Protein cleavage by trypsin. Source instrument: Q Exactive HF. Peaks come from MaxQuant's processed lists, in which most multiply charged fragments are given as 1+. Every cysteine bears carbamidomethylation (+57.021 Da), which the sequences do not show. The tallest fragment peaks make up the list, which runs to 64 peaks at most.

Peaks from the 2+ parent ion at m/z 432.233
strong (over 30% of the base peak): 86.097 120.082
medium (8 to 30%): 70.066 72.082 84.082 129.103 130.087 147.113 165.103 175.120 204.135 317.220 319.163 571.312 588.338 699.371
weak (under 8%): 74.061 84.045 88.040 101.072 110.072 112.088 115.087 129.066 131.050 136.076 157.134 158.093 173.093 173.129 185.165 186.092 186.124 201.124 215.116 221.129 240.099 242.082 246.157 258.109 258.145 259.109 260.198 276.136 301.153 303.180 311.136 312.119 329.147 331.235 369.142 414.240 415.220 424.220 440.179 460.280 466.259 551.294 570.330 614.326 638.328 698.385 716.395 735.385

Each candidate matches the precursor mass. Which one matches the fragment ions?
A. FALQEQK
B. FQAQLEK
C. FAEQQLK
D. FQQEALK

Answer: D

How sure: 0.99
Labelled peaks: 120.082 -> immonium F; 86.097 -> immonium L/I; 147.113 -> y1; 129.103 -> y1-18; 699.371 -> y6-17; 130.087 -> y1-17; 588.338 -> y5; 84.082 -> immonium K-17; 571.312 -> y5-17; 260.198 -> y2; 698.385 -> y6-18; 331.235 -> y3; 716.395 -> y6; 276.136 -> b2; 329.147 -> internal QEA; 259.109 -> b2-17; 240.099 -> internal QE-18; 101.072 -> immonium Q; 570.330 -> y5-18; 460.280 -> y4; 84.045 -> immonium E-18; 258.109 -> internal QE; 311.136 -> internal QEA-18